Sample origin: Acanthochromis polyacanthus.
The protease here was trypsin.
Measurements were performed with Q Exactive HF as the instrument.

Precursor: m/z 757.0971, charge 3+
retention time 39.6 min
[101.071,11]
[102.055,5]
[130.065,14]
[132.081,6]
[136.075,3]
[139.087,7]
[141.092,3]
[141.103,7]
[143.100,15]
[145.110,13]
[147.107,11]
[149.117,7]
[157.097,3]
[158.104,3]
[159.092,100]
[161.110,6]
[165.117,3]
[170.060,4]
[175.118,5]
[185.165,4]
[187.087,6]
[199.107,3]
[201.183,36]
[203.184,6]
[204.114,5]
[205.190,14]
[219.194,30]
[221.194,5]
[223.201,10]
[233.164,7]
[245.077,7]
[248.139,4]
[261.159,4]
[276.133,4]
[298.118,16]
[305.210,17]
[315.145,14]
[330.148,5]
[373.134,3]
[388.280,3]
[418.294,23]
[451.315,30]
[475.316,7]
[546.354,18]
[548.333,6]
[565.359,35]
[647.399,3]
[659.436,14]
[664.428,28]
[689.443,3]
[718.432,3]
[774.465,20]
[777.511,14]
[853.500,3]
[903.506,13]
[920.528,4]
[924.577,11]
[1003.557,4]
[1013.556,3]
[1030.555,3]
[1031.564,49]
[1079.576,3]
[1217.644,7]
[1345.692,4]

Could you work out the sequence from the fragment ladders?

Neutral precursor mass: 2268.269 Da, from m/z 757.0971 at charge 3+.

y ions in order from the C-terminus, measured from water plus a proton (19.018):
y1 451.315: +432.297 = K(+304.21)
y2 565.359: +114.044 = N
y3 664.428: +99.069 = V
y4 777.511: +113.083 = L/I
y5 924.577: +147.066 = F
Step from the final y ion to the whole peptide (MH+): 1344.70 = a stretch that the mass alone does not identify

Take a proton (1.007) as the start and read the b series from the N-terminus:
b1 418.294: +417.287 = L/I with the terminal +304.21
b2 475.316: +57.022 = G
b3 546.354: +71.038 = A
b4 659.436: +113.082 = L/I
b5 774.465: +115.029 = D
b6 903.506: +129.041 = E
b7 1031.564: +128.058 = Q
b8 1217.644: +186.080 = W
b9 1345.692: +128.048 = Q

Calculated mass 2268.273 Da; matched peptide [iTRAQ8plex]-LGALDEQWQFLVNK[iTRAQ8plex]. The masses do not tell L from I, so that choice is not read from the ladders.

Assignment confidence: 0.99
Labelled peaks: y1 451.315; y2 565.359; y3 664.428; y4 777.511; y5 924.577; b1 418.294; b2 475.316; b3 546.354; b4 659.436; b5 774.465; b6 903.506; b7 1031.564; b8 1217.644; b9 1345.692; y2-NH3 548.333; y3-NH3 647.399; b7-H2O 1013.556; internal FL-CO 233.164; internal DE 245.077; internal QF-CO 248.139; internal FL 261.159; internal QF 276.133; internal QW 315.145; internal DEQ 373.134; Imm-Q 101.071; Imm-E 102.055; Imm-W 159.092; tag ion 305.210